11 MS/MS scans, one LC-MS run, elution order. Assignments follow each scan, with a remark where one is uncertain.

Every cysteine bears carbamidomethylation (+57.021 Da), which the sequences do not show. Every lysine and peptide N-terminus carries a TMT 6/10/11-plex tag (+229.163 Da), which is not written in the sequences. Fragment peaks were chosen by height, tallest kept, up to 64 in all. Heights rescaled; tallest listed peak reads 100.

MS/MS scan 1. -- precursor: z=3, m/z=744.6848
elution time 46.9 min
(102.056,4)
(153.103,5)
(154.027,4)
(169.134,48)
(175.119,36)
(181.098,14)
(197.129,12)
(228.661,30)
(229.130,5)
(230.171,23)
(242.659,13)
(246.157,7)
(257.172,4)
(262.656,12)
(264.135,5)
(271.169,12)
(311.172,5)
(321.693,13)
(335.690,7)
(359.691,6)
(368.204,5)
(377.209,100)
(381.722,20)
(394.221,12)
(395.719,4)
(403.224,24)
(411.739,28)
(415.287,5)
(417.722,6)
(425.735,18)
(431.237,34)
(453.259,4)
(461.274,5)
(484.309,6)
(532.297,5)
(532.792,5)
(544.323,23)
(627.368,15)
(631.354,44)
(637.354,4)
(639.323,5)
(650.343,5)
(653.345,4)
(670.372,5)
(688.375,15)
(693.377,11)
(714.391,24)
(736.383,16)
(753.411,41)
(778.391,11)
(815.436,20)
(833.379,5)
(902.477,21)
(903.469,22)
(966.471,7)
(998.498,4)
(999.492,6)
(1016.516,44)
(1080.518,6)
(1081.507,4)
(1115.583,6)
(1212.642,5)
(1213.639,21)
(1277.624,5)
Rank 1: no peptide assigned

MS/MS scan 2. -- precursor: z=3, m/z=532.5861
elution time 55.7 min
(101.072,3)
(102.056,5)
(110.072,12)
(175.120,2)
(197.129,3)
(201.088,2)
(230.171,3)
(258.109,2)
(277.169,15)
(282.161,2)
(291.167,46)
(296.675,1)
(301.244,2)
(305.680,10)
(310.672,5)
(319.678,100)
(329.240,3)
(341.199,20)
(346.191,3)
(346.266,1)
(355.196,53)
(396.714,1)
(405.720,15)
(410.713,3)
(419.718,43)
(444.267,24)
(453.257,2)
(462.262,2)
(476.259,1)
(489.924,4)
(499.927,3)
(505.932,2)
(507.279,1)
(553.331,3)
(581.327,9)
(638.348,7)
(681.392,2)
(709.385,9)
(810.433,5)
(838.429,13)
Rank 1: unidentified

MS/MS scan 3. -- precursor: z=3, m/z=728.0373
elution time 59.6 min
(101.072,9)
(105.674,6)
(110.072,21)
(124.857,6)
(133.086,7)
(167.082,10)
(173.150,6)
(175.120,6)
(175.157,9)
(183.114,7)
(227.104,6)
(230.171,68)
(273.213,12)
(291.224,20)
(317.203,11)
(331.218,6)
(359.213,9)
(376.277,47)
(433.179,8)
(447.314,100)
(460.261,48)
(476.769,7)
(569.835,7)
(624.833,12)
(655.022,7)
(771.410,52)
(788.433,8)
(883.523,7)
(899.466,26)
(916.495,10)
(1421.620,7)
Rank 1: EALERT[Phospho]EQQLSQERR
Posterior probability: 75%
Fragment assignments: 230.17 -> whole tag, 771.41 -> y6-NH3, 460.26 -> y3, 899.47 -> y7-NH3, 916.50 -> y7, 359.21 -> b1, 101.07 -> imm Q, 788.43 -> y6, 331.22 -> y2, 175.12 -> y1

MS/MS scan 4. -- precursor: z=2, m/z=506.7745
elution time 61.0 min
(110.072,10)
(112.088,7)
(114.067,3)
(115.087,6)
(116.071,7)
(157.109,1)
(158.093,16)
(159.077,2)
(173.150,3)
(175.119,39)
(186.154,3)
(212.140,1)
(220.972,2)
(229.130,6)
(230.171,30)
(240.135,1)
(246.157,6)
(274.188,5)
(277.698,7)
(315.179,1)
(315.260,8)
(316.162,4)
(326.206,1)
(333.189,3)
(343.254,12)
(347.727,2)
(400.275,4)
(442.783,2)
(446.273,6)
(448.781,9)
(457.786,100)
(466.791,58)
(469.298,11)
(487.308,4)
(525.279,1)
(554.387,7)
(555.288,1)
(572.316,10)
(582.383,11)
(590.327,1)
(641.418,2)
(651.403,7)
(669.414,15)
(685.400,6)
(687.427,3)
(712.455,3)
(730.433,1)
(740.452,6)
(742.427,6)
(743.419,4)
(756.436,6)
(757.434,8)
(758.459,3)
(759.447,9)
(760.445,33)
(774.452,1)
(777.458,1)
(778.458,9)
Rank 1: LGS[Phospho]LSAR
Posterior probability: 95%
Modified residues: phosphorylation on S3 | Backbone bonds with an ion: 6 of 6
Fragment assignments: 457.79 -> parent-H3PO4^2+, 175.12 -> y1, 230.17 -> whole tag, 158.09 -> y1-NH3, 669.41 -> b5-H3PO4, 343.25 -> b1, 469.30 -> b3-H3PO4, 582.38 -> b4-H3PO4, 572.32 -> y6-H3PO4, 315.26 -> a1, 112.09 -> imm R-NH3, 229.13 -> y2-NH3, 446.27 -> y4, 740.45 -> b6-H3PO4, 246.16 -> y2, 316.16 -> y3-NH3, 400.28 -> b2, 333.19 -> y3, 159.08 -> int(SA), 157.11 -> y1-H2O, 315.18 -> y3-H2O

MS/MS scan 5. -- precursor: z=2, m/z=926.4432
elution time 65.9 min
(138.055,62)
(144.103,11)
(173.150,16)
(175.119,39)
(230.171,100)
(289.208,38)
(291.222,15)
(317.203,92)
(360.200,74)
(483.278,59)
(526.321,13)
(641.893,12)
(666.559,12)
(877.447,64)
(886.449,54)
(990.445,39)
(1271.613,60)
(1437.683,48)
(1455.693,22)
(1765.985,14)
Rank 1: SPS[Phospho]PAIGCVAGADANR
Posterior probability: 85%
Modified residues: phosphorylation on S3 | Backbone bonds with an ion: 5 of 15 | Organism: Mus musculus
Fragment assignments: 230.17 -> whole tag, 317.20 -> b1, 360.20 -> y3, 877.45 -> parent-H3PO4^2+, 1271.61 -> y13, 483.28 -> b3-H3PO4, 1437.68 -> y15-H3PO4, 175.12 -> y1, 990.45 -> y10, 289.21 -> a1

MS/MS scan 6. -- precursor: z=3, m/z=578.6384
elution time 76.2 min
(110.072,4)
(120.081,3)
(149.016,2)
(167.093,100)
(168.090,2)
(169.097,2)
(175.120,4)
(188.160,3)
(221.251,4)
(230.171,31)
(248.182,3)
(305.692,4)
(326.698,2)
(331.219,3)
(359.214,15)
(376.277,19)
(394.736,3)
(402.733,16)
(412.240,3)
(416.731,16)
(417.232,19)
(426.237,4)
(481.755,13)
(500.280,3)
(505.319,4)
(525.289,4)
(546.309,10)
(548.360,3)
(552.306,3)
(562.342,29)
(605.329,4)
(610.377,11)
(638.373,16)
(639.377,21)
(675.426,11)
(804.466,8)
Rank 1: ENDEVNEGELK
Posterior probability: 70%
Fragment assignments: 230.17 -> whole tag, 376.28 -> y1, 359.21 -> b1, 675.43 -> y4, 804.47 -> y5, 331.22 -> a1

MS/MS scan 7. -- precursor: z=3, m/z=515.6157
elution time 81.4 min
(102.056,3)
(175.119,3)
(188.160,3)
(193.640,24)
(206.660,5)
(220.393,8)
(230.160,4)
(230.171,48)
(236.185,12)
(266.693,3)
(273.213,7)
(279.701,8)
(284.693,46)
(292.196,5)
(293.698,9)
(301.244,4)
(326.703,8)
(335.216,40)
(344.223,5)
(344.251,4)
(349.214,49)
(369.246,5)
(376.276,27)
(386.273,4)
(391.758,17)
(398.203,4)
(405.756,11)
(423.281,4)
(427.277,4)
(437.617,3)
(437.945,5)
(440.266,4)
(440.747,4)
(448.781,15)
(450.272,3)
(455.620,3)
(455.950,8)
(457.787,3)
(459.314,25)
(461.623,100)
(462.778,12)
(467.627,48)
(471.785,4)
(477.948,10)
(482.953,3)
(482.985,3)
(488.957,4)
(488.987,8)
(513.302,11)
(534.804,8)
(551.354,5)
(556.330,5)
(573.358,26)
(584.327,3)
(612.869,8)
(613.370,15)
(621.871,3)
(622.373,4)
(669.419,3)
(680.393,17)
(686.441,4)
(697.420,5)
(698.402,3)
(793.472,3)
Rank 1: RIS[Phospho]ELNM[Oxidation]K
Posterior probability: 90%
Modified residues: phosphorylation on S3 and oxidation on M7 | Backbone bonds with an ion: 3 of 7 | Organism: Mus musculus
Fragment assignments: 349.21 -> b4-H3PO4^2+, 230.17 -> whole tag, 284.69 -> b3-H3PO4^2+, 376.28 -> y1, 573.36 -> y3-CH4SO, 459.31 -> y2-CH4SO, 193.64 -> b1^2+, 462.78 -> b6-H3PO4^2+, 405.76 -> b5-H3PO4^2+, 697.42 -> b4-H3PO4, 686.44 -> y4-CH4SO, 398.20 -> b4^2+, 386.27 -> b1, 482.95 -> parent-H3PO4^3+, 102.06 -> imm E

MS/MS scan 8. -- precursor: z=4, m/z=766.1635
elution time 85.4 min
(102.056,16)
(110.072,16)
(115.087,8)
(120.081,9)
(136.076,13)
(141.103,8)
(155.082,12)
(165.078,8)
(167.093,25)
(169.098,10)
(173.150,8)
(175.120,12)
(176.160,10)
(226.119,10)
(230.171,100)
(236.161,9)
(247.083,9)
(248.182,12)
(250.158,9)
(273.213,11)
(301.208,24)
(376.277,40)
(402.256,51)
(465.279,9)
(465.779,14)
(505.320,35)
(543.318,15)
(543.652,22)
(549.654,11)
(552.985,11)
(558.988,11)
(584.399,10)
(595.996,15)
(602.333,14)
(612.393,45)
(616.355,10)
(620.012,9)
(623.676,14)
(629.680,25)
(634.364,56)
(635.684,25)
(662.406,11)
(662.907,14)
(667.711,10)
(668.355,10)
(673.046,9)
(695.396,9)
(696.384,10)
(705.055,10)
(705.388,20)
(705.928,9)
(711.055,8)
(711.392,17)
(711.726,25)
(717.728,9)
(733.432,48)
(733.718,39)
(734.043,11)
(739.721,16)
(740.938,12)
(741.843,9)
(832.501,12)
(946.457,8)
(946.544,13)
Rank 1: no confident match

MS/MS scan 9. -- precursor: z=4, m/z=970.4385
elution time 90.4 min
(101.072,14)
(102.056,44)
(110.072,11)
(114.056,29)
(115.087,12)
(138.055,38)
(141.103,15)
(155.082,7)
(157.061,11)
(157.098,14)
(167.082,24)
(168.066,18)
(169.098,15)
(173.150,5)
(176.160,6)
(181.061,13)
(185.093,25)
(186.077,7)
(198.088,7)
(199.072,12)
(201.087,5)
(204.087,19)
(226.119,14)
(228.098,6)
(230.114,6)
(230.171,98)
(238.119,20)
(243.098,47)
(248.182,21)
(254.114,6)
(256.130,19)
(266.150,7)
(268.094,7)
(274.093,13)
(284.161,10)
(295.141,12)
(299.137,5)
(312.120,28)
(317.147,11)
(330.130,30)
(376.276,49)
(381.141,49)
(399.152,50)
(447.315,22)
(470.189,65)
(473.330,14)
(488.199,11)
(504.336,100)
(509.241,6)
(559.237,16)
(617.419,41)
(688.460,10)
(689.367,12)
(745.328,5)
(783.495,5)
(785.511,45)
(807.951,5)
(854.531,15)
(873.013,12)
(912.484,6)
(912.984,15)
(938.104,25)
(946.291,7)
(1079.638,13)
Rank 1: unassigned

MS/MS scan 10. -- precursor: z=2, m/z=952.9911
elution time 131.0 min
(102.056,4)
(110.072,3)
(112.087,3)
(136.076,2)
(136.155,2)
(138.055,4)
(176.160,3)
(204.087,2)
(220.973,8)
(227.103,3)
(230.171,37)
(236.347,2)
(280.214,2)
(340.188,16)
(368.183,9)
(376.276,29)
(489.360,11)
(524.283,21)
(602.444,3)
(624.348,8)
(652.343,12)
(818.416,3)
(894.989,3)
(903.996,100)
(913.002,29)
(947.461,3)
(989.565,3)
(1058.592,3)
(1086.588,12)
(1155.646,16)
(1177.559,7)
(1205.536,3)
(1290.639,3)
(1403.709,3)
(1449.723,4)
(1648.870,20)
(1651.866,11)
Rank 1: RS[Phospho]VNPTGS[Phospho]DILK
Posterior probability: 25%
Fragment assignments: 904.00 -> parent-H3PO4^2+, 230.17 -> whole tag, 376.28 -> y1, 1155.65 -> y9-H3PO4, 652.34 -> b3, 489.36 -> y2, 624.35 -> a3, 602.44 -> y3, 947.46 -> b6-NH3, 1205.54 -> b9-H3PO4, 112.09 -> imm R-NH3

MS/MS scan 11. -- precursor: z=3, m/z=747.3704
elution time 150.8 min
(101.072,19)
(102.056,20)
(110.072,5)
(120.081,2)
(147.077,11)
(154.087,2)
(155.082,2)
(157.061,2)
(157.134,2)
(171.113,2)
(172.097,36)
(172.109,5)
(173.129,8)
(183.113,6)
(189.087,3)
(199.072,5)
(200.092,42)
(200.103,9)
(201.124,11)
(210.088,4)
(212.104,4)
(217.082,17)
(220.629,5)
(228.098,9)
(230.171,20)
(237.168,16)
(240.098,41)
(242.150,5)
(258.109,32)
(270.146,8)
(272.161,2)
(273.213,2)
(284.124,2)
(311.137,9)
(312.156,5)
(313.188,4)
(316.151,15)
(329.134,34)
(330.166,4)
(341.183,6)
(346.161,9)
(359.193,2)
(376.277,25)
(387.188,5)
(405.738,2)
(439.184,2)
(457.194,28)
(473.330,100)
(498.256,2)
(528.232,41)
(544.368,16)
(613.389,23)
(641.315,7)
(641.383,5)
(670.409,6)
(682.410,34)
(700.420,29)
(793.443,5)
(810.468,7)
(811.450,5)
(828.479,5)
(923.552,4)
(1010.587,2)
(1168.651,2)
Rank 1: not identified

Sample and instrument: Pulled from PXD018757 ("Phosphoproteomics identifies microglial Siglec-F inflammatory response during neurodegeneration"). The sample under study is from Mus musculus. Conditions of this sample: method: TMT labelled, phosphopeptide enrichment, LC-MS/MS. The proteins had been digested by trypsin. Fragmented by HCD.